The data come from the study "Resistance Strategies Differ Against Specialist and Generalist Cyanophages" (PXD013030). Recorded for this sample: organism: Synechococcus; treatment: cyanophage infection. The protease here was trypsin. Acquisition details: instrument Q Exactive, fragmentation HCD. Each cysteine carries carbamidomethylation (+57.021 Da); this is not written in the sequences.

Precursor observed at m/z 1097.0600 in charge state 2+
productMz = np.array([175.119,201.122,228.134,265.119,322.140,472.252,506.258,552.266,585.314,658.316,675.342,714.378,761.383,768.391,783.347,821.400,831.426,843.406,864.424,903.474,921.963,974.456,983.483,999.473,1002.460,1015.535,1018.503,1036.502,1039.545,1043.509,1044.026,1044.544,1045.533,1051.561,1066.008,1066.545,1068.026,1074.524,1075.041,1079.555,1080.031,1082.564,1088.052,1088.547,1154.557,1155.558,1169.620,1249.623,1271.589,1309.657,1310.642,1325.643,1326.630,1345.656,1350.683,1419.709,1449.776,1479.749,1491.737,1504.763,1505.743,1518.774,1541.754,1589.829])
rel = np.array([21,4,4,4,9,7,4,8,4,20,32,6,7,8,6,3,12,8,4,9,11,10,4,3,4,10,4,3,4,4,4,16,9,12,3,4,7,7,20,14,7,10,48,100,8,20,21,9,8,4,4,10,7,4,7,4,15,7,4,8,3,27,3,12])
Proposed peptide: CLNGLRETYAALGVPTGSASR
Confidence in the match: very likely
Chemical formula: C92H153N29O31S; Matched intensity: 50%; Cleavages seen: 9 of 20; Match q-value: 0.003; Residues whose order the peaks leave open: C1-N3, G4-R6, T8-A10, P15-S20
What each peak is: 175.119 -> y1, 228.134 -> LN internal, 265.119 -> TY internal, 658.316 -> y7-NH3, 675.342 -> y7, 714.378 -> b6, 831.426 -> y9, 843.406 -> b7, 903.474 -> y18^2+, 921.963 -> b18-H2O^2+, 1015.535 -> y11, 1088.052 -> p-H2O^2+, 1088.547 -> p-NH3^2+, 1249.623 -> b11, 1345.656 -> b12-NH3, 1350.683 -> y14, 1419.709 -> b13, 1479.749 -> y15, 1518.774 -> b14